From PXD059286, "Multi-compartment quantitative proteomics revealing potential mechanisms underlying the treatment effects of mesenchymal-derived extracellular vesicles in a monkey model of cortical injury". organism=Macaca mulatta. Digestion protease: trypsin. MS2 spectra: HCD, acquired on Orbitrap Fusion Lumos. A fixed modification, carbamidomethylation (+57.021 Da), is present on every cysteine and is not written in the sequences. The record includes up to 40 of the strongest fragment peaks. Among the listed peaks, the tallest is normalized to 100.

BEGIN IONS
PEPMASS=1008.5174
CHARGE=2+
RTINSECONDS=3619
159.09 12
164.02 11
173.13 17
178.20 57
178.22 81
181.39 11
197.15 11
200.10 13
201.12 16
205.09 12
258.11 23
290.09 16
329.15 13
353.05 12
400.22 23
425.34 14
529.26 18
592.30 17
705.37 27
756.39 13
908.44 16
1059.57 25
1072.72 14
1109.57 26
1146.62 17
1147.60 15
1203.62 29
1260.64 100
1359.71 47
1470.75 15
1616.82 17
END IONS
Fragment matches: y5 592.30, y6 +L 705.37, y9 +PEK 1059.57, y10 +S 1146.62, y11 +G 1203.62, y12 +G 1260.64, y13 +V 1359.71, y15 +EQ 1616.82, y17(2+) +AQ 908.44, b2 +SL 201.12, b4 +AQ 400.22, b5 +E 529.26, b7 +QV 756.39, y14-17 1470.75, a2 173.13, AQ internal 200.10, QE internal 258.11, AQE internal 329.15
Peptide call: SLAQEQVGGSPEKLQETSK, very high, 99%
PTMs: none | Share of listed intensity explained: 61% | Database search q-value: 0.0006 | Precursor neutral mass: 2015.020 Da | Cleavage: one end was not made by the enzyme | Stretches of unproven order: S1-L2, A3-Q4, P11-K13, Q15-K19